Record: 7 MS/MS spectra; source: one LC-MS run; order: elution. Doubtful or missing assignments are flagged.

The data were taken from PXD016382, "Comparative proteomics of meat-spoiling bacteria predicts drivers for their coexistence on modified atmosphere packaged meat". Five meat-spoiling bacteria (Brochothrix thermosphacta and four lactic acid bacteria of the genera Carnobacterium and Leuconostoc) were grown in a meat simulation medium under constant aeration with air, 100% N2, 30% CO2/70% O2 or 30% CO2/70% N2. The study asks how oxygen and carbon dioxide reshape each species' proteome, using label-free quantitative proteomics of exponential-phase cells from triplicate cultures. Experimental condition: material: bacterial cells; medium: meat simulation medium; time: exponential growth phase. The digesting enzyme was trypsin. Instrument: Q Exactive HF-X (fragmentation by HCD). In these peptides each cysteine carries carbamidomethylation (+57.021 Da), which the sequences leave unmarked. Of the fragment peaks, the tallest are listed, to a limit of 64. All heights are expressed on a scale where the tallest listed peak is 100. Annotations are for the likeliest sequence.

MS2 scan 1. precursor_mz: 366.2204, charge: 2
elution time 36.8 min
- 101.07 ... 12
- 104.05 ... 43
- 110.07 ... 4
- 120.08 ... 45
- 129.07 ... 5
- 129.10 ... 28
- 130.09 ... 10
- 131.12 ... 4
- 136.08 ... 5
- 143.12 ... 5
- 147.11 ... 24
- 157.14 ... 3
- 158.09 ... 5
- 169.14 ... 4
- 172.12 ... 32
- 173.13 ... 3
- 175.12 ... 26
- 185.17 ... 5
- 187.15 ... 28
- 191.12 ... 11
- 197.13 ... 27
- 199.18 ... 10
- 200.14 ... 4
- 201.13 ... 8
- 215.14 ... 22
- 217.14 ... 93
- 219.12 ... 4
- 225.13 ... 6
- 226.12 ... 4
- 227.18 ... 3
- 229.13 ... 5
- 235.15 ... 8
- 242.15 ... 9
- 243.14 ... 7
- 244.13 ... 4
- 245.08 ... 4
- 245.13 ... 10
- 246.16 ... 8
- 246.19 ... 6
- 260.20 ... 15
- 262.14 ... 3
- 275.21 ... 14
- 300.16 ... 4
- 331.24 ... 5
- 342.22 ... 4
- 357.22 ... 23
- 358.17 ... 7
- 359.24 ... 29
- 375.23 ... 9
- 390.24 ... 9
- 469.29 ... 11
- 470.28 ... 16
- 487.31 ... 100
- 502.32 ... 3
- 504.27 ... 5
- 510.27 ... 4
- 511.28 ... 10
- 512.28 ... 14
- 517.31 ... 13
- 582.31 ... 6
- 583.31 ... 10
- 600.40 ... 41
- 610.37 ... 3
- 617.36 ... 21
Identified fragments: 147.11: y1+, 262.14: y2+, 375.23: y3+, 517.31: y5+, 215.14: b2+, 357.22: b4+, 129.10: y1-H2O+, 130.09: y1-NH3+, 244.13: y2-H2O+, 197.13: b2-H2O+, 187.15: a2+
Proposed sequence: TLAALDK (prob. 55%); ITAAIDK (prob. 35%)
Different peptides fit this precursor.

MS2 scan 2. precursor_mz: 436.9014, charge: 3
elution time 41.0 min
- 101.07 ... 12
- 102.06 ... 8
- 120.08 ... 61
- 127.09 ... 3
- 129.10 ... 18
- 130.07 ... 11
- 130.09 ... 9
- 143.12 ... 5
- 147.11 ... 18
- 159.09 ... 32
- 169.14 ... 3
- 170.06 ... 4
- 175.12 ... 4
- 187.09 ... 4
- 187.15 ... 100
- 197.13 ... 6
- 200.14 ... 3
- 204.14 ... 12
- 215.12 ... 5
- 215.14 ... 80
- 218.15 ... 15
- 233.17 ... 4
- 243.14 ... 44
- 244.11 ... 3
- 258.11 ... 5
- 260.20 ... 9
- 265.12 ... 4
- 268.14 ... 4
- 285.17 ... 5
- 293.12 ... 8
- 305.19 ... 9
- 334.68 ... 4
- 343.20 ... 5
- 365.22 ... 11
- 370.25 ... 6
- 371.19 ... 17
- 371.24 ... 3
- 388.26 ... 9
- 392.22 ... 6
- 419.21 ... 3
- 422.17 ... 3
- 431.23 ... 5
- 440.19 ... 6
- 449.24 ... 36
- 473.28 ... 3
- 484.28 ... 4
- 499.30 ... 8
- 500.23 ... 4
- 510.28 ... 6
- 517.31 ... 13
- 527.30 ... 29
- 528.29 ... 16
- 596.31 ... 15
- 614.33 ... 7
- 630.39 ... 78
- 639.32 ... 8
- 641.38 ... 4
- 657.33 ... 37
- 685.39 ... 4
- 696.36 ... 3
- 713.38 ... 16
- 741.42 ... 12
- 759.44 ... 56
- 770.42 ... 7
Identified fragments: 147.11: y1+, 204.14: y2+, 305.19: y3+, 392.22: y4+, 449.24: y5+, 596.31: y6+, 285.17: b2+, 527.30: b4+, 713.38: b5+, 129.10: y1-H2O+, 130.09: y1-NH3+, 431.23: y5-H2O+, 268.14: b2-NH3+, 510.28: b4-NH3+, 696.36: b5-NH3+, 101.07: a1+, 685.39: a5+, 102.06: immonium E, 120.08: immonium F, 159.09: immonium W
Proposed sequence: QRIEWFGSTGK (prob. 99%)
Looks chimeric with: TLEYFAK/2 at m/z 436.24, with 215.14: b2+, 218.15: y2+, 365.22: y3+, 528.29: y4+, 657.33: y5+, 770.42: y6+

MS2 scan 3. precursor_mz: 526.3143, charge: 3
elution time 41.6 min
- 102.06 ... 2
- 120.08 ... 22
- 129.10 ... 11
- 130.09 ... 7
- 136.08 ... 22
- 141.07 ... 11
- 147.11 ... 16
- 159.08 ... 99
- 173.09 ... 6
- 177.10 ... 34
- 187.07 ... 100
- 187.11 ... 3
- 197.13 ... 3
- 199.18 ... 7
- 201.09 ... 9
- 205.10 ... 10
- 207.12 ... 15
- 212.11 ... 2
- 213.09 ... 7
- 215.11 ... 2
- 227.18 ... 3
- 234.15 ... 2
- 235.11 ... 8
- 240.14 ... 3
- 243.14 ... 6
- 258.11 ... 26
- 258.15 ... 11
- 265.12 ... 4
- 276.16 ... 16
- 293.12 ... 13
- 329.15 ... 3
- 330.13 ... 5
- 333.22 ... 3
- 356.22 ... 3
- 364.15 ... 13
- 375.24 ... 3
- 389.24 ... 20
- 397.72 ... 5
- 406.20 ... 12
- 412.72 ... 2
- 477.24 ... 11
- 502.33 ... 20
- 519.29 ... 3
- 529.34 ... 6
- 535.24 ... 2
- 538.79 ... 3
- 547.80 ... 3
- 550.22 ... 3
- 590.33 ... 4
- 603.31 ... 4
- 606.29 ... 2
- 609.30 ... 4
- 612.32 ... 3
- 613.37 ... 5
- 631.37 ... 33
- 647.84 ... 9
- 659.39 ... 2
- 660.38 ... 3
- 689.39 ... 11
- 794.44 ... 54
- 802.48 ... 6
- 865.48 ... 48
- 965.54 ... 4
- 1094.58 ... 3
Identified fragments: 147.11: y1+, 234.15: y2+, 333.22: y3+, 529.34: y5+, 227.18: b2+, 129.10: y1-H2O+, 130.09: y1-NH3+, 199.18: a2+
Proposed sequence: IIQHQIDSLPVVSK (prob. 90%)
Looks chimeric with: DAAYEIIEK/2 at m/z 526.28, with 187.07: b2+, 258.11: b3+, 276.16: y2+, 389.24: y3+, 502.33: y4+, 550.22: b5+, 631.37: y5+, 794.44: y6+, 865.48: y7+

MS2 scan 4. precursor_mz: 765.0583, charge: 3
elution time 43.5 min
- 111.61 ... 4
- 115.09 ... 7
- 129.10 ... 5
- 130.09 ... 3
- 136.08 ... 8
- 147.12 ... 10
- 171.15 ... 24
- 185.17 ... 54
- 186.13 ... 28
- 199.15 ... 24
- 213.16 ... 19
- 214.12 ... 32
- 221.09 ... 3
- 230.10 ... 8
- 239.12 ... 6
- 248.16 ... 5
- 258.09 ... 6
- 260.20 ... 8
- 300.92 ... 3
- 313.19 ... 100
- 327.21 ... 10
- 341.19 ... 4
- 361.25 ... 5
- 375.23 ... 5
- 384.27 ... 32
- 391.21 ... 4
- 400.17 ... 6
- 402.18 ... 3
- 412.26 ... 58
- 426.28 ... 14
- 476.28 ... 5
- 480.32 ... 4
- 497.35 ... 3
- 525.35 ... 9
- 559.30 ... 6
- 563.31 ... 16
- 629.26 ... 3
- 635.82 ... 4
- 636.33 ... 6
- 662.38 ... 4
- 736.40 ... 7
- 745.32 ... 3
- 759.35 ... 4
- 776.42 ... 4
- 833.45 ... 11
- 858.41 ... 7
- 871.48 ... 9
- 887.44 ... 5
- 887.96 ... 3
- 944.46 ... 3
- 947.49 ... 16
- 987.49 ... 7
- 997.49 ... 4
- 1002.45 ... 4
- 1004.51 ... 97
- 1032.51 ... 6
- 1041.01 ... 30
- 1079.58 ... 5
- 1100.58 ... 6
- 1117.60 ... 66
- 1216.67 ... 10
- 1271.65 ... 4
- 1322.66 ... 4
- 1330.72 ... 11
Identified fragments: 147.12: y1+, 248.16: y2+, 361.25: y3+, 1079.58: y9+, 1322.66: y11+, 887.44: y16++, 997.49: y18++, 1041.01: y19++, 213.16: b2+, 129.10: y1-H2O+, 130.09: y1-NH3+, 185.17: a2+, 136.08: immonium Y
Proposed sequence: VISGYTGGHVENPTYEEVLTK (prob. 90%)
Looks chimeric with: VVNVIGNGNVSTDIK/2 at m/z 764.93, with 199.15: b2+, 260.20: y2+, 313.19: b3+, 375.23: y3+, 412.26: b4+, 476.28: y4+, 525.35: b5+, 563.31: y5+, 662.38: y6+, 776.42: y7+, 833.45: y8+, 947.49: y9+, 1004.51: y10+, 1117.60: y11+, 1216.67: y12+, 1330.72: y13+

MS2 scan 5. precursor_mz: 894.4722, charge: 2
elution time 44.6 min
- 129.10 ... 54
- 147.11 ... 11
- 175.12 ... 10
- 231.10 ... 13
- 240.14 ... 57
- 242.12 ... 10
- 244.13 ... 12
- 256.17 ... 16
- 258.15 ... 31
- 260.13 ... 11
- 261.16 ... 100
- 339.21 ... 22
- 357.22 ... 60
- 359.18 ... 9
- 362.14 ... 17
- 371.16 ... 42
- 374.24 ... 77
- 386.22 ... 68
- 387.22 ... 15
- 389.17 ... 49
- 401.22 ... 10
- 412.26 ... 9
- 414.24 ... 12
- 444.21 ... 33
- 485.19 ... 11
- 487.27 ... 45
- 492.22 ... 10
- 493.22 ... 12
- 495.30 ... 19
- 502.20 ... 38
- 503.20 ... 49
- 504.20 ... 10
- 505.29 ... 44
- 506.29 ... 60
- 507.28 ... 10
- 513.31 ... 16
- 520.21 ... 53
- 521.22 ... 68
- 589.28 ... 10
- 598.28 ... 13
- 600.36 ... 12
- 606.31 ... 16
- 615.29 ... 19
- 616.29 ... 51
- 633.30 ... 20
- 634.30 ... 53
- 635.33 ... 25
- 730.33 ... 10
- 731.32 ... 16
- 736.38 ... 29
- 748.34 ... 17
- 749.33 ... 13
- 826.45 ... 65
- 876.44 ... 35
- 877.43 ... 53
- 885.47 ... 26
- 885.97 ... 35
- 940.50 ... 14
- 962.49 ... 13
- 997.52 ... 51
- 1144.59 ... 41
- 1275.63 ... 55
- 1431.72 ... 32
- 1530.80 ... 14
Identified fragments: 175.12: y1+, 386.22: y4+, 487.27: y5+, 826.45: y8+, 940.50: y9+, 997.52: y10+, 1144.59: y11+, 1275.63: y12+, 1431.72: y14+, 1530.80: y15+, 258.15: b2+, 357.22: b3+, 414.24: b4+, 513.31: b5+, 962.49: b9+, 240.14: b2-H2O+, 339.21: b3-H2O+, 495.30: b5-H2O+, 885.47: p-H2O++, 256.17: VGV internal, 885.97: p-H2O++ M+1
Proposed sequence: EKVGVMFGNPEITPGGR (prob. 99%)

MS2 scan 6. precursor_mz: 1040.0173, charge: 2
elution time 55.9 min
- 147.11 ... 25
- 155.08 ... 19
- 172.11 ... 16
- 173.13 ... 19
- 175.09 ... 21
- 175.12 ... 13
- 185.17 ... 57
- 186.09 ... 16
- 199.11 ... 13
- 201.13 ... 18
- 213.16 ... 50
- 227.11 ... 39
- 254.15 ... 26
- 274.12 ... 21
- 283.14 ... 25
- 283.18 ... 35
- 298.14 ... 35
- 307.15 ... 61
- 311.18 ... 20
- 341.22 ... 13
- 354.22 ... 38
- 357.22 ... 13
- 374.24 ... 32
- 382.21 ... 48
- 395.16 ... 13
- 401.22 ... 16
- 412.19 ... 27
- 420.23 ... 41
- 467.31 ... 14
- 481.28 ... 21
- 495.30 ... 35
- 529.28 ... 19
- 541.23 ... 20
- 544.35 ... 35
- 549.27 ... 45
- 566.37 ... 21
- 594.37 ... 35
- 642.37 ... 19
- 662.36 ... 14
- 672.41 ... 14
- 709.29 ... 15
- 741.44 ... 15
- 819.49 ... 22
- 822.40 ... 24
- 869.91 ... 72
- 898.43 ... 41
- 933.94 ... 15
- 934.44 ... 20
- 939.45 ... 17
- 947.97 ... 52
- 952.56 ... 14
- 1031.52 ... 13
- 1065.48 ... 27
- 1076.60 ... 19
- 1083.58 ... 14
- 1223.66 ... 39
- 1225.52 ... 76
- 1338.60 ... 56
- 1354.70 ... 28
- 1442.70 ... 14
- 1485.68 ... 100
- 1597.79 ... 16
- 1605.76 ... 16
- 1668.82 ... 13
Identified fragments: 147.11: y1+, 307.15: y2+, 420.23: y3+, 549.27: y4+, 662.36: y5+, 822.40: y6+, 1065.48: y8+, 1225.52: y9+, 1338.60: y10+, 1485.68: y11+, 869.91: y14++, 898.43: y15++, 933.94: y16++, 213.16: b2+, 341.22: b4+, 495.30: b6+, 594.37: b7+, 741.44: b8+, 185.17: a2+, 467.31: a6+, 566.37: a7+, 155.08: GP internal, 254.15: PGV internal, 274.12: IC internal, 311.18: GPGV internal, 401.22: PGVF internal, 934.44: y16++ M+1
Proposed sequence: IVAGPGVFICNECIELCK (prob. 90%)
Looks chimeric with: ANPEANEMFQEFQGIQVK/2 at m/z 1040.51, with 186.09: b2+, 283.14: b3+, 374.24: y3+, 412.19: b4+, 544.35: y5+, 672.41: y6+, 819.49: y7+, 1223.66: y10+, 1354.70: y11+, 1597.79: y13+, 1668.82: y14+

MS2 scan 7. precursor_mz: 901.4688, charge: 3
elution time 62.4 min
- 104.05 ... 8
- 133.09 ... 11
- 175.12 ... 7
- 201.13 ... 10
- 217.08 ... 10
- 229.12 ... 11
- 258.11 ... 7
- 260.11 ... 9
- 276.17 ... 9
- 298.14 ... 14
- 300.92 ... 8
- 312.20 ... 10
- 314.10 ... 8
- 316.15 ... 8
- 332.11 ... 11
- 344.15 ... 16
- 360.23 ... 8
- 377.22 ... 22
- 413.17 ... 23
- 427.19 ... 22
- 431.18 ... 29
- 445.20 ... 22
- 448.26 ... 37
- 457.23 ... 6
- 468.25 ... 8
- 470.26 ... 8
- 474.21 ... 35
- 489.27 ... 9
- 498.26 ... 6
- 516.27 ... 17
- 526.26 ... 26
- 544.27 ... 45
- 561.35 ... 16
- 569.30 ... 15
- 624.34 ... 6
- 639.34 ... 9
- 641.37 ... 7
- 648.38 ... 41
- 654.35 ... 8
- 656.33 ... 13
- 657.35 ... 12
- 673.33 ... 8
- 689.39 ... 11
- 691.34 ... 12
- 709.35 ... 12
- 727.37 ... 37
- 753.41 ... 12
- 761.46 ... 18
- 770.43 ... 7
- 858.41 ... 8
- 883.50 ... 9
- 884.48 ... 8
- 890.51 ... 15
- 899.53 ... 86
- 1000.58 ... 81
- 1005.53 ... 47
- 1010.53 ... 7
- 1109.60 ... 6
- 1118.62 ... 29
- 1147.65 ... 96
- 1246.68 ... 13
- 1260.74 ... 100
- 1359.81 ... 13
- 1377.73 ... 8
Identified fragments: 175.12: y1+, 276.17: y2+, 377.22: y3+, 448.26: y4+, 561.35: y5+, 648.38: y6+, 761.46: y7+, 890.51: y8+, 1005.53: y9+, 1118.62: y10+, 1246.68: y11+, 1377.73: y12+, 258.11: b3+, 468.25: b5+, 569.30: b6+, 656.33: b7+, 727.37: b8+, 1010.53: b11+, 1109.60: b12+, 709.35: b8-H2O+, 298.14: VSE-H2O internal, 312.20: PLT internal, 316.15: VSE internal, 445.20: DELS internal, 470.26: PLTSA internal, 104.05: immonium M
Proposed sequence: AADPLTSAPSVVSEMQLDELSIATTR (prob. 99%)